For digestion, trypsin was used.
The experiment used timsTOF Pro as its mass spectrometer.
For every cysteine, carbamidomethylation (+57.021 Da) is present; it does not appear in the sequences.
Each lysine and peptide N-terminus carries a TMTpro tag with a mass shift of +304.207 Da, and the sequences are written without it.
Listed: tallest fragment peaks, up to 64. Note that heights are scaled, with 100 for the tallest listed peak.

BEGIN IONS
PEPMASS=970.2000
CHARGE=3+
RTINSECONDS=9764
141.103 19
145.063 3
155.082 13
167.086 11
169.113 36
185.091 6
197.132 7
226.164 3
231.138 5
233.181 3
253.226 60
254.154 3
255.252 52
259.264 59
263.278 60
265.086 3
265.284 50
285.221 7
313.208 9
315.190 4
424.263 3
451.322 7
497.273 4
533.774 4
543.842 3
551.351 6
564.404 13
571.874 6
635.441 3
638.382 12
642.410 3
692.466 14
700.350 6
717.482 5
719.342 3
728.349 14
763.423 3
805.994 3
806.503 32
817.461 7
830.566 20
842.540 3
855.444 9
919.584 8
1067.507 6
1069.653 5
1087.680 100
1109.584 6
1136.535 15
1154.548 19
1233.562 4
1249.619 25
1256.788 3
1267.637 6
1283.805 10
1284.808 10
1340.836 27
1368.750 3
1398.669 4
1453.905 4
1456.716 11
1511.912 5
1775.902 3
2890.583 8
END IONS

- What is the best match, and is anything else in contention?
  #1 FVSGCDPSIMGIGPVPAINGALK	near certain

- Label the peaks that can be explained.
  [(226.164, "y1++"), (451.322, "y1"), (551.351, "b2"), (564.404, "y2"), (635.441, "y3"), (638.382, "b3"), (642.410, "y10++"), (692.466, "y4"), (806.503, "y5"), (855.444, "b5"), (919.584, "y6"), (1067.507, "b7"), (1087.680, "y8"), (1136.535, "b8-H2O"), (1154.548, "b8"), (1249.619, "b9-H2O"), (1267.637, "b9"), (1283.805, "y10"), (1284.808, "y10 isotope"), (1340.836, "y11"), (1398.669, "b10"), (1453.905, "y12")]